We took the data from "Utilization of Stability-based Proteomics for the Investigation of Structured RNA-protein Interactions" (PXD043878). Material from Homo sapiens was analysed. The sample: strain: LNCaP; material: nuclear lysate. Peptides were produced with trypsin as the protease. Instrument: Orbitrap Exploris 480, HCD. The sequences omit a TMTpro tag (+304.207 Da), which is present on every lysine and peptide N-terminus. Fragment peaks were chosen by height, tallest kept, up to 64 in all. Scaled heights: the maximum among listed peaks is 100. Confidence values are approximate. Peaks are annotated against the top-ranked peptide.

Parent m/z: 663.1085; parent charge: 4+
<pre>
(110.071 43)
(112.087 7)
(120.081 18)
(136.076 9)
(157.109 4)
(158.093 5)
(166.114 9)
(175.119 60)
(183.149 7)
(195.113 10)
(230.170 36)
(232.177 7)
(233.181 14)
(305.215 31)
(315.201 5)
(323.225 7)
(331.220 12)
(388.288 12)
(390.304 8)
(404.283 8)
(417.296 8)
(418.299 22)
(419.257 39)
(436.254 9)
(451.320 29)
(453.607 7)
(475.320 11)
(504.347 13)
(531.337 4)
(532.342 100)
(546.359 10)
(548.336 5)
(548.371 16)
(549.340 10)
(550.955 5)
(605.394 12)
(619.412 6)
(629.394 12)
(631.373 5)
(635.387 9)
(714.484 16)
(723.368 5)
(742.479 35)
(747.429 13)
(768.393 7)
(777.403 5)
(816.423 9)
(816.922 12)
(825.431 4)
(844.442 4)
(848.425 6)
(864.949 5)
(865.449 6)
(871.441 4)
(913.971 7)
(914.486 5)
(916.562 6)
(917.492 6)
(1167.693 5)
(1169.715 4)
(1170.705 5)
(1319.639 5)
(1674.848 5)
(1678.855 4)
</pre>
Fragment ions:
* 112.087 = immonium R-NH3
* 136.076 = immonium Y
* 157.109 = y1-H2O
* 158.093 = y1-NH3
* 166.114 = y2++
* 175.119 = y1
* 305.215 = whole tag
* 331.220 = y2
* 419.257 = b1
* 504.347 = a2
* 532.342 = b2
* 629.394 = b3
* 714.484 = a4
* 742.479 = b4
* 848.425 = y15-H2O++
Proposed sequence: NLPLPPPPPPRGGDLM(+15.99)AYDRR [0.90]
Elemental formula: C112[13C]7H190N32[15N]2O32S | Monoisotopic mass: 2648.4182 Da | Error: -5.0 ppm | Intensity explained: 43% | Backbone bonds with an ion: 6 of 20 | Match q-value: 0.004 | Protein: Heterogeneous nuclear ribonucleoprotein K (HNRNPK, P61978) | Taxon: Homo sapiens | Precursor neutral mass: 2648.405 Da | Residues the ladder does not order: P5-D19